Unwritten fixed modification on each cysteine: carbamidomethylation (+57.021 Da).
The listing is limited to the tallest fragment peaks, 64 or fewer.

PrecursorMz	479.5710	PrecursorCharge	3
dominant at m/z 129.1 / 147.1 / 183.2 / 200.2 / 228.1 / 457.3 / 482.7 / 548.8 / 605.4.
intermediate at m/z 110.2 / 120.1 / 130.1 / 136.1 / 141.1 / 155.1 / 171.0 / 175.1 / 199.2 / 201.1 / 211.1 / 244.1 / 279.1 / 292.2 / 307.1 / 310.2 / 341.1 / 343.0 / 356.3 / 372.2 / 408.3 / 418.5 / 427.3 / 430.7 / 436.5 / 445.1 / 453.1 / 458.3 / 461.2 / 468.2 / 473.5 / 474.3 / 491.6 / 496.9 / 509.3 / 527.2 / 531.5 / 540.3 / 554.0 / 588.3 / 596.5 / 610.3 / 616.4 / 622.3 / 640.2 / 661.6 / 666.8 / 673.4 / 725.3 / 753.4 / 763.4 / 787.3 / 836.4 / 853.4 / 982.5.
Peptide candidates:
1) NLLNEQHMFYK (prob. 0.99)
Modified residues: none
Chemical formula: C65H97N17O18S
Monoisotopic mass: 1435.6918 Da
Precursor error: -0.5 ppm
Matched intensity: 52%
Precursor neutral mass: 1435.691 Da
Stretches of unproven order: N1-L2
Ions assigned: 110.2: immonium H, 120.1: immonium F, 129.1: y1-H2O+, 136.1: immonium Y, 147.1: y1+, 200.2: a2+, 211.1: b2-NH3+, 228.1: b2+, 292.2: y2-H2O+, 310.2: y2+, 341.1: b3+, 457.3: y3+, 458.3: y3+ 13C, 473.5: prec-H2O+++, 491.6: y7++, 548.8: y8++, 588.3: y4+, 605.4: y9++, 725.3: y5+, 836.4: y6-NH3+, 853.4: y6+, 982.5: y7+

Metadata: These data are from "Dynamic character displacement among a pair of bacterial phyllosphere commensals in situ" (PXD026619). Species listed for the study: Rhizobium sp. Leaf68 and Sphingomonas sp. Leaf257. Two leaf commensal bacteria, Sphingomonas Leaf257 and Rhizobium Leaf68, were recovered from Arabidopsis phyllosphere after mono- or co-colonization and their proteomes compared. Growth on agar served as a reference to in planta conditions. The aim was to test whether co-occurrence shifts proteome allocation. Digestion protease: trypsin. The spectra come from Orbitrap Fusion, and fragmentation was by HCD. The fragment scans are low resolution (about ±0.5 m/z).